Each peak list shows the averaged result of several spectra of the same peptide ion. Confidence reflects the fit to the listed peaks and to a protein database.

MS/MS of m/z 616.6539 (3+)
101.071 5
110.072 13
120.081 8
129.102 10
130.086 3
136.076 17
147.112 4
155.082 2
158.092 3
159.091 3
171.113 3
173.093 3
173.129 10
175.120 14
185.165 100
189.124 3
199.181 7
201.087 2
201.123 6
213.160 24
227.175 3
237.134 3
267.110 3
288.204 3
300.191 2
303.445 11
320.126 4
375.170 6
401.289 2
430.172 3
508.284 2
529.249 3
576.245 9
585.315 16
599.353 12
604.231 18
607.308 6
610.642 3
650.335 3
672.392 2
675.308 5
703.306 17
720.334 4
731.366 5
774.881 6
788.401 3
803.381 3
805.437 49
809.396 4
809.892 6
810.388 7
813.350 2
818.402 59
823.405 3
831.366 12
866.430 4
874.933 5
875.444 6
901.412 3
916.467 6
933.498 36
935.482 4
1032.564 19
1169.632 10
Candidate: VISSYEHVQPC[+57.0215]FIIR - very strong, 99%
Modifications: carbamidomethylation on C11 | Share of listed intensity explained: 74% | Cleavages seen: 11 of 14 | Stretches of unproven order: Y5-E6, P10-F12
Fragment assignments:
mz,ion
185.165,a2
818.402,y13++
805.437,y6
933.498,y7
213.160,b2
1032.564,y8
136.076,imm Y
585.315,y9++
175.120,y1
110.072,imm H
173.129,internal IS-CO
1169.632,y9
120.081,imm F
810.388,y13-NH3++ isotope
199.181,internal II-CO
916.467,y7-NH3
201.123,internal IS
875.444,y14++ isotope
809.892,y13-NH3++
774.881,y12++
731.366,y11++
874.933,y14++
101.071,imm Q
809.396,y13-H2O++
866.430,y14-NH3++
237.134,internal HV
610.642,parent-H2O+++
267.110,internal EH
227.175,internal II
288.204,y2
158.092,y1-NH3
430.172,internal YEH
788.401,y6-NH3
300.191,b3
401.289,y3

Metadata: The sample comes from Escherichia coli. Peptide fragmentation: HCD.